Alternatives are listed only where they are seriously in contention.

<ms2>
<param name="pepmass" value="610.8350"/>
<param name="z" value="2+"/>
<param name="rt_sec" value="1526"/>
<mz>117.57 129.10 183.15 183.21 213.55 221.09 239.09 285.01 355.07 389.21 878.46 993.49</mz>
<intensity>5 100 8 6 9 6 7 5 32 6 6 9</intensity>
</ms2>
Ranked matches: {"KVDGGYLVNGAK": 0.90}
Elemental formula: C54H89N15O17; Calculated mass: 1219.6561 Da; Precursor error: -0.5 ppm; Bond coverage: 3 of 11; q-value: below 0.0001; Observed mass: 1219.655 Da
Peaks accounted for: 129.10 y(1)-H2O+; 993.49 y(10)+; 878.46 y(9)+; 389.21 y(4)+

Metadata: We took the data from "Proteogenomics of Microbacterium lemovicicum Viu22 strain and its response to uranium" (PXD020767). Sample origin: Microbacterium sp. LEw-1055. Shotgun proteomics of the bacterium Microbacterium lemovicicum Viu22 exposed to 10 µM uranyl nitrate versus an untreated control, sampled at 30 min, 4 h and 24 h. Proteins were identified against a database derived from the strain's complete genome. The sample: strain: Viu22. Cleaved with trypsin. Recorded on Q Exactive HF.